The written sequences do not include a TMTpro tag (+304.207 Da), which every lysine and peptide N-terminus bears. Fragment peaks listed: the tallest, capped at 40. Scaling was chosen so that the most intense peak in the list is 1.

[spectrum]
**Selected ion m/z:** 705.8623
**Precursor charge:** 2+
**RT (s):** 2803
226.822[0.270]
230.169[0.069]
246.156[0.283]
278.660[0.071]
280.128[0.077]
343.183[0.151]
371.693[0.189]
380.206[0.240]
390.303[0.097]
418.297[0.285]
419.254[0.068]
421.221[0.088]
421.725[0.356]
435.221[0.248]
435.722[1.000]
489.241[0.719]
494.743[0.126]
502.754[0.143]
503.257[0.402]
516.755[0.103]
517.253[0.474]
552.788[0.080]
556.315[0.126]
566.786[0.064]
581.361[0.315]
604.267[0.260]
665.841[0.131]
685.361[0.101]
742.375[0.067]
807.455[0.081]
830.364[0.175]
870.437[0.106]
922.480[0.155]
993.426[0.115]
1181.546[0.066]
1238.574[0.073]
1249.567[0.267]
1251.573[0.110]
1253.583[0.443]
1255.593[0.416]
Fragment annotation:
246.16	y_2
489.24	y_4
604.27	y_5
830.36	y_7
993.43	y_8
418.30	b_1
581.36	b_2
807.46	b_4
922.48	b_5
390.30	a_1
Proposed peptide: LYPEN(+0.98)NEAR
Match confidence: confident
Mods: deamidation on N5
Calculated mass: 1409.7111 Da
Matched intensity: 29%
Bonds covered: 5 of 8
Order taken from the database: P3-E4, N6-E7, A8-R9

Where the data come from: The peptides come from proteins digested with trypsin. Note that the instrument was Orbitrap Fusion Lumos.